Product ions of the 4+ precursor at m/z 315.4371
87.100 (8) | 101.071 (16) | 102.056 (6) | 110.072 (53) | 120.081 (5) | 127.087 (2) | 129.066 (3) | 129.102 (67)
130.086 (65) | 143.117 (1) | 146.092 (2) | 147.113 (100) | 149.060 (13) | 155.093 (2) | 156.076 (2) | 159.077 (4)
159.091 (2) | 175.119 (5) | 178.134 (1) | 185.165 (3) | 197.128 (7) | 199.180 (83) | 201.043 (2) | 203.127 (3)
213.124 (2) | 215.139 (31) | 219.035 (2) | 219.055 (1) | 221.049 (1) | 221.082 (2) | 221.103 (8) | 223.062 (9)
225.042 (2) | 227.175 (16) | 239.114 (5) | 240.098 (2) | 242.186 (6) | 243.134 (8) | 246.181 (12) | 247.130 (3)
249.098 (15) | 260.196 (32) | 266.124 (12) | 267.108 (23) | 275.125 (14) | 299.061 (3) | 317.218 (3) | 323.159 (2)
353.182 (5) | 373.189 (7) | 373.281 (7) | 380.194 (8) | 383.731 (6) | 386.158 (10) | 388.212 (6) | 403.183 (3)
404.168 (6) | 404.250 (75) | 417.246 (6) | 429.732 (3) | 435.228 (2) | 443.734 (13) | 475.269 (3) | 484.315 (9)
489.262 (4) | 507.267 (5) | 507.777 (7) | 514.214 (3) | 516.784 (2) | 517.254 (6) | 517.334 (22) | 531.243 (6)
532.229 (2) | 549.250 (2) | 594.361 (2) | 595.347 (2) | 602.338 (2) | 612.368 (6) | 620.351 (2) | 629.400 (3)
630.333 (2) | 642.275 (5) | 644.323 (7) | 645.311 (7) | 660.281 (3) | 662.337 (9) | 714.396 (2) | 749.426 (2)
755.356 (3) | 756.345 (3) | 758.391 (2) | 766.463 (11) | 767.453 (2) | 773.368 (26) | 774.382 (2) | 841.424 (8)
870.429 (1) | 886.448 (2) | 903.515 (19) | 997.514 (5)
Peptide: LLEHHQQLIK (very strong)
PTMs: none
Share of listed intensity explained: 67%
Species: Verticillium dahliae
Precursor neutral mass: 1257.719 Da
Residues whose order the peaks leave open: none
Annotation:
- y1, 147.113
- y2, 260.196
- y3, 373.281
- y5, 629.400
- y6, 766.463
- y6++, 383.731
- y7, 903.515
- y8++, 516.784
- b2, 227.175
- b5, 630.333
- b6, 758.391
- b7, 886.448
- b7++, 443.734
- y1-H2O, 129.102
- y1-NH3, 130.086
- y2-H2O, 242.186
- y4-NH3, 484.315
- y5-NH3, 612.368
- y6-NH3, 749.426
- y8-H2O++, 507.777
- b4-H2O, 475.269
- a2, 199.180
- a5, 602.338
- int LE-CO, 215.139
- int EH-CO, 239.114
- int LE, 243.134
- int HH-CO, 247.130
- int EH-H2O, 249.098
- int HQ, 266.124
- int EH, 267.108
- int HH, 275.125
- int LEH, 380.194
- int EHH-H2O, 386.158
- int HHQ, 403.183
- int EHH, 404.168
- int HQQL, 507.267
- int LEHH, 517.254
- int HHQQ, 531.243
- int EHHQ, 532.229
- Imm-Q, 101.071
- Imm-E, 102.056
- Imm-H, 110.072

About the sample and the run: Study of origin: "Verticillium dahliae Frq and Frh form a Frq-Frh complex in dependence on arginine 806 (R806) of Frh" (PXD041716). The sample material stems from Verticillium dahliae JR2. Sample details: strain: JR2; material: mycelium; medium: simulated xylem medium; time: 2 days; extract: GFP pull-down eluate. The enzyme used for digestion was trypsin. Source instrument: Q Exactive HF. Where isotope peaks gave a fragment's charge, it was converted to its singly charged m/z.